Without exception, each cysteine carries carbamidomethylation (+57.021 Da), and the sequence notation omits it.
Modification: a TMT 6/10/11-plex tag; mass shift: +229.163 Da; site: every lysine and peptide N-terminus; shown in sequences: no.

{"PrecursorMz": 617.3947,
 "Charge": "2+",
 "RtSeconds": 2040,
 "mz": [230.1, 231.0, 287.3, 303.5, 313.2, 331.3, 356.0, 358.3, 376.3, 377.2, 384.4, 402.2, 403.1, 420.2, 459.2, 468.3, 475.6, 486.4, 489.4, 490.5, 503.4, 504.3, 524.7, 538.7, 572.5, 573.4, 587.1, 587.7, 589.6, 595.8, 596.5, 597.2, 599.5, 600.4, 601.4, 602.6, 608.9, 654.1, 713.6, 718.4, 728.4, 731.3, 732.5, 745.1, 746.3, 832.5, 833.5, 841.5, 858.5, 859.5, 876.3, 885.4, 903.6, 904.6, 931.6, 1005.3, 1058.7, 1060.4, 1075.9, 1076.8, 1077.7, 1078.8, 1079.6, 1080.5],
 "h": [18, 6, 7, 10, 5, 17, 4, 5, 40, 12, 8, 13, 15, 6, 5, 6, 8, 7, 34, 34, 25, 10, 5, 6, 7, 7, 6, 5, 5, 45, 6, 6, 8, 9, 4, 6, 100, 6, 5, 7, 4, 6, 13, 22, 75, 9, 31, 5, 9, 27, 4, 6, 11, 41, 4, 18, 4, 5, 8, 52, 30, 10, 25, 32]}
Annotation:
  376.3 y1
  489.4 y2
  832.5 y5
  903.6 y6
  331.3 b1
  402.2 b2
  503.4 b3
  858.5 b6
  358.3 y1-H2O
  600.4 y3-H2O
  384.4 b2-H2O
  608.9 prec-H2O 2+
  377.2 y1 iso1
  504.3 b3 iso1
Candidates:
1) TATLEIK (90%)
PTMs: only the fixed ones | Formula: C50[13C]8H102N10[15N]2O16 | Calculated mass: 1232.7746 Da | Mass error: +0.2 ppm | Protein: Protein mono-ADP-ribosyltransferase PARP9 (Parp9, Q8CAS9) | Position in protein: 589-595 | Observed mass: 1232.775 Da

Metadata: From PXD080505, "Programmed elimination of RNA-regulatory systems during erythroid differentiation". Organisms in this study: Homo sapiens and Mus musculus. Recorded for this sample: material: sorted blood reticulocytes; method: TMT multiplexed, SPS-MS3 with FAIMS; fraction: BPRP fraction 08. Digestion enzyme: trypsin. Fragmentation mode: CID. Fragment m/z values are accurate only to about 0.5.